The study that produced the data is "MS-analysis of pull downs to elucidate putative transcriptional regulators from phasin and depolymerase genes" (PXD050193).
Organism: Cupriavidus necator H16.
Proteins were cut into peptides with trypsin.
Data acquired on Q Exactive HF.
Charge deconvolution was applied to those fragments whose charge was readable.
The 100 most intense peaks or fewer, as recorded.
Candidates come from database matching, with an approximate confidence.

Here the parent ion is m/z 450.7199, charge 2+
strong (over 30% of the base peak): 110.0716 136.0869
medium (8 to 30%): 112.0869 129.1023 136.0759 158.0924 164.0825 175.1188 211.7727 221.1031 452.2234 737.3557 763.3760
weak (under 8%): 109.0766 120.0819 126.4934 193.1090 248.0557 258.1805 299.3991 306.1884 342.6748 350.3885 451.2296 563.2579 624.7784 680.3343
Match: (+26.02)-HGLDNYR
Reliability: leaning
Neutral mass: 899.425 Da
Peaks accounted for: immonium H at 110.0716; immonium R-NH3 at 112.0869; immonium Y at 136.0759; a1 at 136.0869; y1-NH3 at 158.0924; b1 at 164.0825; y1 at 175.1188; a2 at 193.1090; b2 at 221.1031; a3 at 306.1884; b5 at 563.2579; y5 at 680.3343; y6 at 737.3557